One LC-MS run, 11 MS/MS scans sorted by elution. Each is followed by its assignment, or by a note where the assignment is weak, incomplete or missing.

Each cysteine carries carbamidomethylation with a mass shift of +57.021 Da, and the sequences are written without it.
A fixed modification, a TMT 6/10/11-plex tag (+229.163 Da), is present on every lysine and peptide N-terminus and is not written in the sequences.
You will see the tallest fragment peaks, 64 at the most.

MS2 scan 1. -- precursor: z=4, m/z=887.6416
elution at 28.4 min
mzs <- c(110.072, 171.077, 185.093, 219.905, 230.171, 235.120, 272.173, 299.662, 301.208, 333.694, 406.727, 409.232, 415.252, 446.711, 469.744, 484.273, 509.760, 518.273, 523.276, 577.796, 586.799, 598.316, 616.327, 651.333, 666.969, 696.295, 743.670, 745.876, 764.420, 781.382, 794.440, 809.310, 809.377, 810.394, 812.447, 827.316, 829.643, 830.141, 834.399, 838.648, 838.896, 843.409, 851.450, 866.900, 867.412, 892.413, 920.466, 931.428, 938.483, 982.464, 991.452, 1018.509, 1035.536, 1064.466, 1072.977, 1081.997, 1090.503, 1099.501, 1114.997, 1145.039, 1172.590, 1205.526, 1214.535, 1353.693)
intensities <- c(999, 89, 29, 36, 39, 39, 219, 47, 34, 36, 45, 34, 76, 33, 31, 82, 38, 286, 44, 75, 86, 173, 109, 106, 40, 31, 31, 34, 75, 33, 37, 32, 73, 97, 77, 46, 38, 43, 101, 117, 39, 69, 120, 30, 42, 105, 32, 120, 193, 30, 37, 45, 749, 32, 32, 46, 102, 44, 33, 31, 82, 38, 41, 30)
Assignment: ANS(ph)NLTLT(ph)DTEHENTETDHPSSLQNHPR
Confidence: likely
Lower-ranked matches: ANS(ph)NLTLTDT(ph)EHENTETDHPSSLQNHPR (unlikely); ANS(ph)NLT(ph)LTDTEHENTETDHPSSLQNHPR (unlikely)
Peaks accounted for, assuming the first: 272.173 y2; 409.232 y3; 523.276 y4; 651.333 y5; 764.420 y6; 851.450 y7; 938.483 y8; 469.744 y8++; 1035.536 y9; 518.273 y9++; 1172.590 y10; 586.799 y10++; 866.900 y15++; 931.428 y16++; 666.969 y17+++; 1064.466 y18++; 1114.997 y19++; 743.670 y19+++; 301.208 b1; 415.252 b2; 696.295 b4; 809.377 b5; 920.466 y8-H2O; 1018.509 y9-NH3; 509.760 y9-NH3++; 577.796 y10-H2O++; 991.452 y17-NH3++; 484.273 b3-H3PO4; 598.316 b4-H3PO4; 812.447 b6-H3PO4; 892.413 b6-H2O; 781.382 a5; 185.093 int PS; 235.120 int HP; 110.072 imm(H); 230.171 cleaved tag

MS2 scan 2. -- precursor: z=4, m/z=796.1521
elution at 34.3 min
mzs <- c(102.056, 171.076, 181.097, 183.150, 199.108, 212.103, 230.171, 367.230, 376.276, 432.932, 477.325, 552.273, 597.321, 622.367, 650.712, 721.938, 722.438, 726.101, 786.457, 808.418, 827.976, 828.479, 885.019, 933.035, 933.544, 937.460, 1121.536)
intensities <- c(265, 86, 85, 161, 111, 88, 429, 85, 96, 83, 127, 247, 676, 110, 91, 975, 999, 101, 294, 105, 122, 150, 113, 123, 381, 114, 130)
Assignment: HTEPNETT(ph)PLT(ph)EPEKGPVETK
Confidence: likely
Lower-ranked matches: HTEPNET(ph)TPLT(ph)EPEKGPVETK (unlikely)
Peaks accounted for, assuming the first: 376.276 y1; 477.325 y2; 721.938 y9++; 786.457 y10++; 367.230 b1; 597.321 b3; 808.418 b5; 937.460 b6; 827.976 y11-H3PO4++; 1121.536 b8-H3PO4; 212.103 int PN; 102.056 imm(E); 230.171 cleaved tag; 722.438 y9++ isotope; 828.479 y11-H3PO4++ isotope

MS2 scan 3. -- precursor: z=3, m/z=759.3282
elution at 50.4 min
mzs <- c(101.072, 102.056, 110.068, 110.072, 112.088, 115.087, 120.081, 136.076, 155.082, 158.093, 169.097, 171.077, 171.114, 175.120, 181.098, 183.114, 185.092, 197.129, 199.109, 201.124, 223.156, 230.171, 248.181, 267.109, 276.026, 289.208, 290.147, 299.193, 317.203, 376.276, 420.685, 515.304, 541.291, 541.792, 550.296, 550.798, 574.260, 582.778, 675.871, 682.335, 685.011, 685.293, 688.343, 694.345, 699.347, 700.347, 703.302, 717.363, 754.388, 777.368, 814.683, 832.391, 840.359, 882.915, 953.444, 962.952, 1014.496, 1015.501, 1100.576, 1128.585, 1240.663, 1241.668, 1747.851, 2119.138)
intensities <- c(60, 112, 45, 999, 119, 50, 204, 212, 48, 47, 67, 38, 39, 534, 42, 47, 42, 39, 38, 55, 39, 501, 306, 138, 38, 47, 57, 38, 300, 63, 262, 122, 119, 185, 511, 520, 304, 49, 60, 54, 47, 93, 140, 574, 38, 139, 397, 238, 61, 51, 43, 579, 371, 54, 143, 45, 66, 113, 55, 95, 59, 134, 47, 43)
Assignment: SPTSDDIS(ph)LLHES(ph)QSDR
Confidence: possible
Lower-ranked matches: SPTSDDIS(ph)LLHESQS(ph)DR (possible)
Peaks accounted for, assuming the first: 175.120 y1; 290.147 y2; 317.203 b1; 515.304 b3; 717.363 b5; 832.391 b6; 158.093 y1-NH3; 574.260 y5-H3PO4; 703.302 y6-H3PO4; 840.359 y7-H3PO4; 420.685 y7-H3PO4++; 953.444 y8-H3PO4; 699.347 b5-H2O; 1014.496 b8-H3PO4; 1240.663 b10-H3PO4; 289.208 a1; 171.114 int PT-CO; 181.098 int PT-H2O; 199.109 int PT; 267.109 int HE; 101.072 imm(Q); 102.056 imm(E); 110.072 imm(H); 112.088 imm(R-NH3); 230.171 cleaved tag

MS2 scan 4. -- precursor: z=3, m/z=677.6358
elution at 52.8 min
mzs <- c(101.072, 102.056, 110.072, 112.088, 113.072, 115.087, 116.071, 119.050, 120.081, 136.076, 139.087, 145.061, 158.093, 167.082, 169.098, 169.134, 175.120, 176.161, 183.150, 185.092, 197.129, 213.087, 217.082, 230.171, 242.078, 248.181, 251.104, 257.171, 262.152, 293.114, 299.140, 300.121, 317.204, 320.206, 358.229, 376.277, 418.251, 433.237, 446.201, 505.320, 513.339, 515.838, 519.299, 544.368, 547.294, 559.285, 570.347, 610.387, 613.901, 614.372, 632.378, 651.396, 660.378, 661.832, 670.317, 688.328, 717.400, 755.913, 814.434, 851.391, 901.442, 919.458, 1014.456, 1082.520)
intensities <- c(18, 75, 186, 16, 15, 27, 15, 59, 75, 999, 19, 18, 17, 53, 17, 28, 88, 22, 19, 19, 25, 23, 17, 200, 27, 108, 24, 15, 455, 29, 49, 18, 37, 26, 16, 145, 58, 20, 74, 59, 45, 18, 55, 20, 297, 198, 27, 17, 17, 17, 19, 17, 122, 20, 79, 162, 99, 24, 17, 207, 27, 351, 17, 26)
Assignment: STELGSDYYELS(ph)DSR
Confidence: confident
Lower-ranked matches: -
Matched intensity: 71%
Bond coverage: 9 of 14
Peaks accounted for: 175.120 y1; 262.152 y2; 317.204 b1; 418.251 b2; 547.294 b3; 660.378 b4; 717.400 b5; 919.458 b7; 1082.520 b8; 158.093 y1-NH3; 446.201 y4-H3PO4; 559.285 y5-H3PO4; 688.328 y6-H3PO4; 851.391 y7-H3PO4; 1014.456 y8-H3PO4; 901.442 b7-H2O; 519.299 a3; 145.061 int GS; 293.114 int YE; 102.056 imm(E); 112.088 imm(R-NH3); 136.076 imm(Y); 230.171 cleaved tag

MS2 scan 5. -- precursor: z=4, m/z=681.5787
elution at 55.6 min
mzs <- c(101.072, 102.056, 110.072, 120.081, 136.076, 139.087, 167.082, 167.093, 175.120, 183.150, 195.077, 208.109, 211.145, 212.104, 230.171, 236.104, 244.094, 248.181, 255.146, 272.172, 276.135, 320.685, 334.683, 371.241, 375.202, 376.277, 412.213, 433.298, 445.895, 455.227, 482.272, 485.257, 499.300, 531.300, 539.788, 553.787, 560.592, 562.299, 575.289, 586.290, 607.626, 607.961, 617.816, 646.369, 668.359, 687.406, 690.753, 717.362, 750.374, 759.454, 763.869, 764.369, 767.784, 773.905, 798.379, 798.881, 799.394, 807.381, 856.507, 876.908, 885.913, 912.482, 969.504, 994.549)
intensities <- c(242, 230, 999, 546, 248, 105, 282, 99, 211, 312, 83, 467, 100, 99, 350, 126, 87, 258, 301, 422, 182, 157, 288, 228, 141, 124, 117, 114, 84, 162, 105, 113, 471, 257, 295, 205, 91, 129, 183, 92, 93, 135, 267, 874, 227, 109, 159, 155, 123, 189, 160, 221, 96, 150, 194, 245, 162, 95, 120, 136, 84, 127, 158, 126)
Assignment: EATHMLGHQEYSSS(ph)PLFQVPR
Confidence: likely
Lower-ranked matches: EATHMLGHQEYSS(ph)SPLFQVPR (unlikely); EATHMLGHQEYS(ph)SSPLFQVPR (unlikely)
Peaks accounted for, assuming the first: 175.120 y1; 272.172 y2; 371.241 y3; 499.300 y4; 646.369 y5; 759.454 y6; 856.507 y7; 531.300 b3; 668.359 b4; 334.683 b4++; 799.394 b5; 912.482 b6; 969.504 b7; 485.257 b7++; 553.787 b8++; 617.816 b9++; 412.213 b9+++; 455.227 b10+++; 763.869 b11++; 807.381 b12++; 255.146 y2-NH3; 482.272 y4-NH3; 798.379 b12-H2O++; 183.150 int PL-CO; 211.145 int PL; 276.135 int FQ; 375.202 int FQV; 101.072 imm(Q); 102.056 imm(E); 110.072 imm(H); 120.081 imm(F); 136.076 imm(Y); 230.171 cleaved tag; 764.369 b11++ isotope; 798.881 b12-H2O++ isotope

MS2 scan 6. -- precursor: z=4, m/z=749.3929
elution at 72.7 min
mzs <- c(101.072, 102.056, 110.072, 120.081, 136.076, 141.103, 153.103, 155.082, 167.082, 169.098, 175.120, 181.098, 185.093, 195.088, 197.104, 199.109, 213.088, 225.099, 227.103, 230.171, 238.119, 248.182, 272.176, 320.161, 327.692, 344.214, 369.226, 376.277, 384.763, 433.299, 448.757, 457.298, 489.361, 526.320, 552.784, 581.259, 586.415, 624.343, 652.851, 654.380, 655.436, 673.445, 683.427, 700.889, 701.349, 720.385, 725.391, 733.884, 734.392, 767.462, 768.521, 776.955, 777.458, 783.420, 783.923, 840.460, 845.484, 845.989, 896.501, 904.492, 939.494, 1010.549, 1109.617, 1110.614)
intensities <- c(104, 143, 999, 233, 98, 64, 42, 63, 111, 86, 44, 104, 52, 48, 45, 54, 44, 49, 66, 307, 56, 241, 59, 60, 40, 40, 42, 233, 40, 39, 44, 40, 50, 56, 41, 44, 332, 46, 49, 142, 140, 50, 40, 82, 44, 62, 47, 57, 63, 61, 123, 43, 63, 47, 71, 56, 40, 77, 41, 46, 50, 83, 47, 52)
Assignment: NLS(ph)QIENVHGYVLQSHIS(ph)PLK
Confidence: confident
Lower-ranked matches: -
Matched intensity: 64%
Bond coverage: 5 of 20
Peaks accounted for: 376.277 y1; 489.361 y2; 586.415 y3; 344.214 b1; 457.298 b2; 655.436 y4-H3PO4; 768.521 y5-H3PO4; 384.763 y5-H3PO4++; 776.955 y12-H3PO4++; 845.484 y13-H3PO4++; 526.320 b3-H3PO4; 654.380 b4-H3PO4; 767.462 b5-H3PO4; 896.501 b6-H3PO4; 1010.549 b7-H3PO4; 1109.617 b8-H3PO4; 733.884 b11-H3PO4++; 783.420 b12-H3PO4++; 195.088 int HG; 197.104 int SH-CO; 225.099 int SH; 320.161 int GYV; 101.072 imm(Q); 102.056 imm(E); 110.072 imm(H); 136.076 imm(Y); 230.171 cleaved tag; 734.392 b11-H3PO4++ isotope; 777.458 y12-H3PO4++ isotope; 783.923 b12-H3PO4++ isotope; 845.989 y13-H3PO4++ isotope; 1110.614 b8-H3PO4 isotope

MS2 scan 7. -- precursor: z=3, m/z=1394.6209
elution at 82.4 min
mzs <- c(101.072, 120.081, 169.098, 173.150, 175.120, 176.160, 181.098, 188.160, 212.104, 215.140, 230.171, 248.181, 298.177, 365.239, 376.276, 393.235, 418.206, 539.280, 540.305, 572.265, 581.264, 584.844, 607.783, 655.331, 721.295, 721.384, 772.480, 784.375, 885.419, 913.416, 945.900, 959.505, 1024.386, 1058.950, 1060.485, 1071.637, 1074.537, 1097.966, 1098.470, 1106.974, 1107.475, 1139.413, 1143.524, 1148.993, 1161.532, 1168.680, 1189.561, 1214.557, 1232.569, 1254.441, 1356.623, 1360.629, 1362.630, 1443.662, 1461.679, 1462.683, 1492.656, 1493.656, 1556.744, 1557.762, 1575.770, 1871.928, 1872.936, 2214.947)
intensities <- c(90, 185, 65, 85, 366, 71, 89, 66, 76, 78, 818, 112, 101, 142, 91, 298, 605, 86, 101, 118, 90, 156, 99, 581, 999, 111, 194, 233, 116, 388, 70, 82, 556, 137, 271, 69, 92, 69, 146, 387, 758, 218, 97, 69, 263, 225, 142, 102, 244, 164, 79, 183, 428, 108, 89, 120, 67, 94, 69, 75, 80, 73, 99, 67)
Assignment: YFDEEFTAQTITIT(ph)PPEKYDDDGMDGMDNER
Confidence: likely
Lower-ranked matches: YFDEEFTAQTIT(ph)ITPPEKYDDDGMDGMDNER (unlikely)
Peaks accounted for, assuming the first: 175.120 y1; 418.206 y3; 721.295 y6; 1024.386 y9; 1139.413 y10; 1254.441 y11; 1106.974 y17++; 393.235 b1; 540.305 b2; 655.331 b3; 784.375 b4; 913.416 b5; 1060.485 b6; 1161.532 b7; 1232.569 b8; 1360.629 b9; 1461.679 b10; 1097.966 y17-H2O++; 1098.470 y17-NH3++; 1362.630 y22-H3PO4++; 1143.524 b7-H2O; 1214.557 b8-H2O; 1443.662 b10-H2O; 1556.744 b11-H2O; 1871.928 b14-H3PO4; 365.239 a1; 885.419 a5; 215.140 int TI; 959.505 int PPEKYD; 101.072 imm(Q); 120.081 imm(F); 230.171 cleaved tag; 1107.475 y17++ isotope; 1462.683 b10 isotope; 1872.936 b14-H3PO4 isotope

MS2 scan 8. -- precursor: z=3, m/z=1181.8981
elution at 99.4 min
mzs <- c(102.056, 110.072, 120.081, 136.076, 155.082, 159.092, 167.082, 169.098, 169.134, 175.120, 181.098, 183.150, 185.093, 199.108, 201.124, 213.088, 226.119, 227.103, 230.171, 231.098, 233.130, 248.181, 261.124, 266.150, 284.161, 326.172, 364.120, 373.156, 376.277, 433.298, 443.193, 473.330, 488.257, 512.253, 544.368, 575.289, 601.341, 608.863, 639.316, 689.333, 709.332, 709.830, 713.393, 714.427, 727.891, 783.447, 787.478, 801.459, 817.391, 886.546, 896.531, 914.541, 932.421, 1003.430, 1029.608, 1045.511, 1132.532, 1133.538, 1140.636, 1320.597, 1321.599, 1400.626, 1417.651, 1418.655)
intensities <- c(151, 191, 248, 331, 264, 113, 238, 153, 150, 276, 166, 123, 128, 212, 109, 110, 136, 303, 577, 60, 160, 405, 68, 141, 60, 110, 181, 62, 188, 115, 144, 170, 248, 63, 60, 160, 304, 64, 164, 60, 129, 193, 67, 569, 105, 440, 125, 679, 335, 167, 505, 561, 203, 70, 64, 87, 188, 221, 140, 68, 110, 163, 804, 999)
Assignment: EELISIPEFS(ph)PVSEM(ox)IPGMSLDQNGTGNAR
Confidence: probable
Lower-ranked matches: EELISIPEFSPVS(ph)EM(ox)IPGMSLDQNGTGNAR (unlikely)
Matched intensity: 70%
Bond coverage: 15 of 29
Peaks accounted for, assuming the first: 175.120 y1; 575.289 y6; 689.333 y7; 817.391 y8; 932.421 y9; 1045.511 y10; 1132.532 y11; 1320.597 y13; 1417.651 y14; 709.332 y14++; 488.257 b2; 601.341 b3; 714.427 b4; 801.459 b5; 914.541 b6; 1140.636 b8; 1400.626 y14-NH3; 783.447 b5-H2O; 896.531 b6-H2O; 886.546 a6; 155.082 int PG; 199.108 int PE-CO; 201.124 int IS; 227.103 int PE; 266.150 int PVS-H2O; 284.161 int PVS; 364.120 int SEM(ox); 373.156 int PGMS; 102.056 imm(E); 120.081 imm(F); 230.171 cleaved tag; 709.830 y14++ isotope; 1133.538 y11 isotope; 1418.655 y14 isotope

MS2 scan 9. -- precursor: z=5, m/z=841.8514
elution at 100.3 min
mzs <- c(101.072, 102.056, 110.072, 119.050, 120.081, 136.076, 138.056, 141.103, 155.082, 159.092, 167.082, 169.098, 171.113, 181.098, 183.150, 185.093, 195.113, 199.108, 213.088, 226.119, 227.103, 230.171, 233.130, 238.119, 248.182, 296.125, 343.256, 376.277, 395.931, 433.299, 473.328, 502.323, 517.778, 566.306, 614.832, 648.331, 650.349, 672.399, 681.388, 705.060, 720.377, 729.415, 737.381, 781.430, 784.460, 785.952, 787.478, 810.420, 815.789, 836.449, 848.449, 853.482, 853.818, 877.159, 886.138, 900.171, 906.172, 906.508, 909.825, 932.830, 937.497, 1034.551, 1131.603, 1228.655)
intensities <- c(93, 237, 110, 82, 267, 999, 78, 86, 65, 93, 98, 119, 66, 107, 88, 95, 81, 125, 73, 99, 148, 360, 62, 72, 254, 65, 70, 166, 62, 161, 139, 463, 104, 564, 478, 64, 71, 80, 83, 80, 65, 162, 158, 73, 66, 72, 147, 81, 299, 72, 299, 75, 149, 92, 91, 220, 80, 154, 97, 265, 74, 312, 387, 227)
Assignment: ISKFS(ph)PIEEAKDVESDLASYPPPTVSSSLTSR
Confidence: likely
Lower-ranked matches: IS(ph)KFSPIEEAKDVESDLASYPPPTVSSSLTSR (unlikely)
Peaks accounted for, assuming the first: 650.349 y6; 737.381 y7; 836.449 y8; 937.497 y9; 1034.551 y10; 517.778 y10++; 1131.603 y11; 566.306 y11++; 1228.655 y12; 614.832 y12++; 343.256 b1; 705.060 b12+++; 848.449 b16+++; 886.138 b17+++; 909.825 b18+++; 502.323 b5-H3PO4++; 171.113 int PT-CO; 181.098 int PT-H2O; 195.113 int PP; 199.108 int PT; 102.056 imm(E); 120.081 imm(F); 136.076 imm(Y); 230.171 cleaved tag

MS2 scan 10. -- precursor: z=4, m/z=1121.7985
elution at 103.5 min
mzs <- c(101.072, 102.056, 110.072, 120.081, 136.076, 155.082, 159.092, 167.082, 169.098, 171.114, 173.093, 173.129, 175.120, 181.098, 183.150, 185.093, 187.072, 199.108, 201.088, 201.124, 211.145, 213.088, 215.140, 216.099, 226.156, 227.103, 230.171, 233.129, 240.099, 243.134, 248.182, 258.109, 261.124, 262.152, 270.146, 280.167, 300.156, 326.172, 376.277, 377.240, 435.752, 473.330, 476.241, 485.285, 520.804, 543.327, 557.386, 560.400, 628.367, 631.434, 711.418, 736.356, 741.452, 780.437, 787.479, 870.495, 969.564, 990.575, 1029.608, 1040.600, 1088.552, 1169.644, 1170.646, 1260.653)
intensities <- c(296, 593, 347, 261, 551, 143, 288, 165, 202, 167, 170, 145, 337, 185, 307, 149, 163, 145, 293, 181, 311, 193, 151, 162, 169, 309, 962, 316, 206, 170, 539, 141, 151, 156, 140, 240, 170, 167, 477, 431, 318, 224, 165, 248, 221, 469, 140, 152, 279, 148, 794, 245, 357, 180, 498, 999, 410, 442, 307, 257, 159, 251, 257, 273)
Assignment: FPPGLEVAEQSSGELGPGNEPAAHSLWDLT(ph)PLS(ph)PAPLASR
Confidence: possible
Lower-ranked matches: FPPGLEVAEQS(ph)SGELGPGNEPAAHSLWDLTPLS(ph)PAPLASR (unlikely); FPPGLEVAEQSS(ph)GELGPGNEPAAHSLWDLTPLS(ph)PAPLASR (unlikely); FPPGLEVAEQSSGELGPGNEPAAHS(ph)LWDLTPLS(ph)PAPLASR (unlikely)
Peaks accounted for, assuming the first: 175.120 y1; 262.152 y2; 543.327 y5; 711.418 y7; 1088.552 y10; 377.240 b1; 628.367 b4; 741.452 b5; 870.495 b6; 969.564 b7; 1040.600 b8; 1169.644 b9; 780.437 y8-H3PO4; 990.575 y10-H3PO4; 300.156 int GLE; 101.072 imm(Q); 102.056 imm(E); 110.072 imm(H); 120.081 imm(F); 159.092 imm(W); 230.171 cleaved tag; 1170.646 b9 isotope

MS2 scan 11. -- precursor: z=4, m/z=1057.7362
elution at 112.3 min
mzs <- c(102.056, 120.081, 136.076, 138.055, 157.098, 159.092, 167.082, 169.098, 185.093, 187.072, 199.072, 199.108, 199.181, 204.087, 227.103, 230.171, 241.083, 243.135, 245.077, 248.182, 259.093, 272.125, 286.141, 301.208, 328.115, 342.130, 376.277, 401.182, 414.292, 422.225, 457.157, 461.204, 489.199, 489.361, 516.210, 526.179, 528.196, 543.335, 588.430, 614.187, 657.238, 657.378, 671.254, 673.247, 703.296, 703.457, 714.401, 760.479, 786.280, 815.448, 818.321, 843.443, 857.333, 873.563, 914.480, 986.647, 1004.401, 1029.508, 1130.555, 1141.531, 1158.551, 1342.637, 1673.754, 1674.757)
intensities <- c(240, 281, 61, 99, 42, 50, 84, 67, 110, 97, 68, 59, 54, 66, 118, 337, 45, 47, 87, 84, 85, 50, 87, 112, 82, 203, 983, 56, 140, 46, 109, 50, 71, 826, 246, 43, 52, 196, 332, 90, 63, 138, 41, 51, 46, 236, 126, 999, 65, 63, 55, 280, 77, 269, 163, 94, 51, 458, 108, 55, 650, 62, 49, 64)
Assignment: ALENGEADEPSFS(ph)DPEDFVDDVS(ph)EEELLGDVLK
Confidence: probable
Lower-ranked matches: ALENGEADEPS(ph)FSDPEDFVDDVS(ph)EEELLGDVLK (unlikely)
Matched intensity: 86%
Bond coverage: 17 of 32
Peaks accounted for, assuming the first: 376.277 y1; 489.361 y2; 588.430 y3; 703.457 y4; 760.479 y5; 873.563 y6; 986.647 y7; 301.208 b1; 414.292 b2; 543.335 b3; 657.378 b4; 714.401 b5; 843.443 b6; 914.480 b7; 1029.508 b8; 1158.551 b9; 1342.637 b11; 1141.531 b9-NH3; 1673.754 b14-H3PO4; 815.448 a6; 1130.555 a9; 157.098 int PS-CO; 167.082 int PS-H2O; 185.093 int PS; 187.072 int GE; 199.108 int EP-CO; 227.103 int EP; 241.083 int EE-H2O; 243.135 int LE; 245.077 int DE; 259.093 int EE; 272.125 int GDV; 286.141 int LGD; 342.130 int DEP; 457.157 int DPED; 461.204 int EPSF; 489.199 int PEDF; 614.187 int PSFS(ph)D; 703.296 int PEDFVD; 102.056 imm(E); 120.081 imm(F); 230.171 cleaved tag; 1674.757 b14-H3PO4 isotope

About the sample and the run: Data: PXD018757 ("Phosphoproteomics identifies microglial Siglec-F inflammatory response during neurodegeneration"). The sample under study is from Mus musculus. Phosphoproteomics of mouse models of neurodegeneration (CK-p25, 5XFAD, Tau P301S) in hippocampus and cortex, compared with wild-type or control mice. TMT-multiplexed peptides were enriched for phosphotyrosine, MAPK/CDK substrate motifs or global phosphopeptides. Sample conditions: method: TMT labelled, phosphopeptide enrichment, LC-MS/MS. Protease: trypsin. Dissociation method: HCD.